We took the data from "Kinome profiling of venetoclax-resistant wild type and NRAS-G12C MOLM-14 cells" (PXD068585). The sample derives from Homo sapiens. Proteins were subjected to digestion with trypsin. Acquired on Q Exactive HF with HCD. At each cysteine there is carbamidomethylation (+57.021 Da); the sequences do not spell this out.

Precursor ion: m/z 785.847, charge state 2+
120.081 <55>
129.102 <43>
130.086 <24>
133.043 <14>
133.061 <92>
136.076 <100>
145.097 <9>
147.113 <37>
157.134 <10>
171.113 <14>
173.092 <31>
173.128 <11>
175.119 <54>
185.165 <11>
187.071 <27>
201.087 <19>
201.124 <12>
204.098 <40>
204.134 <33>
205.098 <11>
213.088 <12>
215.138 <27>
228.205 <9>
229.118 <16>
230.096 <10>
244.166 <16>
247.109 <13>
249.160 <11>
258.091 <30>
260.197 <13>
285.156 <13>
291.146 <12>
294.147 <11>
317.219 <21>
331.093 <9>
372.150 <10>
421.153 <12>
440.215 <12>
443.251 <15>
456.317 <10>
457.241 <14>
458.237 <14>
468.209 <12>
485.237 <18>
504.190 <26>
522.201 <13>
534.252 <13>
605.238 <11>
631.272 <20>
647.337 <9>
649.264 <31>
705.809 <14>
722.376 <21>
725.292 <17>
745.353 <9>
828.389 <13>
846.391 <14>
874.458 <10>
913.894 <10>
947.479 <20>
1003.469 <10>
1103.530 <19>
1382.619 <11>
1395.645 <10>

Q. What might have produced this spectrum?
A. AENGLLM[Oxidation]TPCYTAN
How sure: 99%
Could also be: none

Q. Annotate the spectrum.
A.
  133.043 immonium C(cam)
  133.061 y1
  136.076 immonium Y
  173.092 a2
  187.071 y2-NH3
  201.087 b2
  204.098 y2
  285.156 internal-NGL
  372.150 b4
  421.153 internal-PCY
  457.241 a5
  468.209 y4
  485.237 b5
  522.201 internal-TPCY
  725.292 y6
  745.353 b7
  828.389 b8-H2O

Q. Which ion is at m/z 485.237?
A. It is b5 at m/z 485.237: the first 5 residues (AENGL), charge 1+.

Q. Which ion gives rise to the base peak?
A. Assignment for m/z 136.076: immonium Y, i.e. the immonium ion of tyrosine.

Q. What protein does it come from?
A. Ribosomal protein S6 kinase alpha-1 (RPS6KA1, Q15418), residues 566 to 579; it is shared, with other genes numbering 1.